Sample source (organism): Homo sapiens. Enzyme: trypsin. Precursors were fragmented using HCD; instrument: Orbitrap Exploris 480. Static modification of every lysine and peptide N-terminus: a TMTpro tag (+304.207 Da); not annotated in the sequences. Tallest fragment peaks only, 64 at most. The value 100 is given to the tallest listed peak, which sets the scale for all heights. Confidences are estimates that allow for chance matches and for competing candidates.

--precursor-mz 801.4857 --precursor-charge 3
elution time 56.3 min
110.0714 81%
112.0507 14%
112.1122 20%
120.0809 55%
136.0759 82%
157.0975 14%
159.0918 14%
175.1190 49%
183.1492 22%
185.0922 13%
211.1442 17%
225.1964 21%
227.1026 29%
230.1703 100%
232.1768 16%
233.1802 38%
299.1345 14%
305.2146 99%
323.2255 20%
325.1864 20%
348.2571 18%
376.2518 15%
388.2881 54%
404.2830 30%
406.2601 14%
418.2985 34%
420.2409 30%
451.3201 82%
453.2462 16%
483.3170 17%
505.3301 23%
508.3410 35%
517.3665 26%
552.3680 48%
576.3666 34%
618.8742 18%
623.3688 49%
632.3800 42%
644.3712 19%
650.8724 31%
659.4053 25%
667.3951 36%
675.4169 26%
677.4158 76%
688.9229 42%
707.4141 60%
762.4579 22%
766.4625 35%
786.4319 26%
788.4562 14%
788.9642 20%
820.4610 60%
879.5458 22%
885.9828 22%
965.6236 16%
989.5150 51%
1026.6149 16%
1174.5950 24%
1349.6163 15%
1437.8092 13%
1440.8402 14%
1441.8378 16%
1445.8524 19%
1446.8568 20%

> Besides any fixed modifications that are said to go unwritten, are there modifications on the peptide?
No modification to report.

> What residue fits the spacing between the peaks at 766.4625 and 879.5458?
Gap 113.0833: leucine or isoleucine (L/I), residue mass 113.0841.

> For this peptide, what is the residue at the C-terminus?
K = lysine.

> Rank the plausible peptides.
DLKPSNIFLVDTK [firm, 99%]

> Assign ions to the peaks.
305.2146 intact tag, 451.3201 y(1), 120.0809 immonium F, 552.3680 y(2), 632.3800 b(6)^2, 688.9229 b(7)^2, 667.3951 y(3), 766.4625 y(4), 420.2409 b(1), 505.3301 a(2), 762.4579 b(8)^2, 879.5458 y(5), 483.3170 b(3)^2, 1026.6149 y(6), 965.6236 b(3), 299.1345 int PSN

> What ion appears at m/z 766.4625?
m/z 766.4625 is due to y(4), that is, the last 4 residues (VDTK), charge 1+.

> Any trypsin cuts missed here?
Zero.

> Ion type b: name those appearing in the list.
b1, b3, b6, b7 and b8.